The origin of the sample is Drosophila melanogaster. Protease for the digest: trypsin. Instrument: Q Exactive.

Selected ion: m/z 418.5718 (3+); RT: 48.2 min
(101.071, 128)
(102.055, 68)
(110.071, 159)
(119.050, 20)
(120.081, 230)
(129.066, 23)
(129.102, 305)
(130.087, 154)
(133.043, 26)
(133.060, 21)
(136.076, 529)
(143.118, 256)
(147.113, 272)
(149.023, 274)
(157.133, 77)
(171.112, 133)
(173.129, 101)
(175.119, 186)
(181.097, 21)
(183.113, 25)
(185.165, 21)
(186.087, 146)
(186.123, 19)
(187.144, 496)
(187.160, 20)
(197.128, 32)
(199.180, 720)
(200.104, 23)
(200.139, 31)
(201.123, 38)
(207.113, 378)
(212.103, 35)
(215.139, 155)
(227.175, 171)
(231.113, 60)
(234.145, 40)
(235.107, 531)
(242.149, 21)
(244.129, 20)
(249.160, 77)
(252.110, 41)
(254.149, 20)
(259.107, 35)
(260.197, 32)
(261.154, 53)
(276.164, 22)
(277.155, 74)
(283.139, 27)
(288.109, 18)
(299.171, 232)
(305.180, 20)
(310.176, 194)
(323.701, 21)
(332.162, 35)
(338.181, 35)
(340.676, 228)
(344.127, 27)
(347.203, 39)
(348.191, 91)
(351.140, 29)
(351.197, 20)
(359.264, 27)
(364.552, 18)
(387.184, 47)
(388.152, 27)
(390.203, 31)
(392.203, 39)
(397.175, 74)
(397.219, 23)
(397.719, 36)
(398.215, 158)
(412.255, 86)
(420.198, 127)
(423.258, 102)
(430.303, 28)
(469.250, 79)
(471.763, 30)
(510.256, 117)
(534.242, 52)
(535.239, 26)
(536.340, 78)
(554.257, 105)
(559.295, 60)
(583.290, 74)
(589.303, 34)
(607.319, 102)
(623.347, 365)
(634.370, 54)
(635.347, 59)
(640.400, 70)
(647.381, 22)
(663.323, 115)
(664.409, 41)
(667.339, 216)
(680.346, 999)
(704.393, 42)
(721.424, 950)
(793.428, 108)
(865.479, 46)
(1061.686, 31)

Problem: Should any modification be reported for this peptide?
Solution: Negative.

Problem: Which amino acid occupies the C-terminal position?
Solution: K = lysine.

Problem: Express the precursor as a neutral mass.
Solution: It comes to 1252.694 Da, via (m/z − 1.00728) × 3.

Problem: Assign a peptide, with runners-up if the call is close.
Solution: LIYAIPNAHNK (very high)

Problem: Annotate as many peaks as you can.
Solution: 110.071 is immonium H, 129.102 is y_1-H2O, 130.087 is y_1-NH3, 136.076 is immonium Y, 147.113 is y_1, 199.180 is a_2, 227.175 is b_2, 244.129 is y_2-NH3, 261.154 is y_2, 283.139 is int. PNA, 332.162 is y_6-NH3++, 340.676 is y_6++, 348.191 is int. IYA, 397.219 is y_7++, 398.215 is y_3, 420.198 is int. PNAH, 469.250 is y_4, 534.242 is int. PNAHN, 583.290 is y_5, 663.323 is y_6-NH3, 680.346 is y_6, 793.428 is y_7
Another precursor seems to contribute: IGQIIYK (2+, m/z 417.76): 171.112 is b_2, 299.171 is b_3, 310.176 is y_2, 412.255 is b_4, 423.258 is y_3, 536.340 is y_4, 721.424 is y_6